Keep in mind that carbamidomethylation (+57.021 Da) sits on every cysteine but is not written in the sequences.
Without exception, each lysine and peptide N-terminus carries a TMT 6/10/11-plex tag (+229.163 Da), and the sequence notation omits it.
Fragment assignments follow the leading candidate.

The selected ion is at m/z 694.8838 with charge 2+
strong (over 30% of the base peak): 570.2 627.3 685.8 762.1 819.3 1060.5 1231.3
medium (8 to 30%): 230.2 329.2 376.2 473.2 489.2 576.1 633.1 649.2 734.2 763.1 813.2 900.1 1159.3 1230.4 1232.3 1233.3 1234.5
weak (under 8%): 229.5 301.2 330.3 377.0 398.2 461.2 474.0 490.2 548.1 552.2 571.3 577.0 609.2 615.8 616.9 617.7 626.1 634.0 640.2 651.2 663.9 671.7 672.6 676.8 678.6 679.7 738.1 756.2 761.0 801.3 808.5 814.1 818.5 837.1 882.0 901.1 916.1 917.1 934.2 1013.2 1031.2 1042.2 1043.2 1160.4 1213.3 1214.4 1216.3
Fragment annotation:
301.2  a1
329.2  b1
376.2  y1
377.0  y1 iso1
398.2  y6-H2O++
461.2  a2
473.2  y2
474.0  y2 iso1
489.2  b2
490.2  b2 iso1
548.1  a3
552.2  y3-H2O
570.2  y3
571.3  y3 iso1
576.1  b3
577.0  b3 iso1
627.3  y4
633.1  b4
634.0  b4 iso1
685.8  precursor-H2O++
734.2  a5
756.2  y5
762.1  b5
763.1  b5 iso1
813.2  y6
814.1  y6 iso1
819.3  b6
900.1  y7
901.1  y7 iso1
916.1  b7
917.1  b7 iso1
1013.2  b8
1060.5  y8
Suggested sequence: VCSGEGPPK (99%)
Modifications: only the fixed ones
Chemical formula: C54[13C]8H103N13[15N]2O18S
Share of listed intensity explained: 72%
Observed mass: 1387.753 Da

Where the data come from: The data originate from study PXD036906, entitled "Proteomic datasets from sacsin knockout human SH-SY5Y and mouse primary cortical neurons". Biological source: Mus musculus. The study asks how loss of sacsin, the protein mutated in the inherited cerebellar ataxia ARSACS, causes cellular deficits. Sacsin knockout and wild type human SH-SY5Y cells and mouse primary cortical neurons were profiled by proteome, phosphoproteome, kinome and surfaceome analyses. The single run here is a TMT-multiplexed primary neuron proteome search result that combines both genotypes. Digestion of the proteins employed trypsin. Fragmentation mode: CID. The fragment scans are low resolution (about ±0.5 m/z).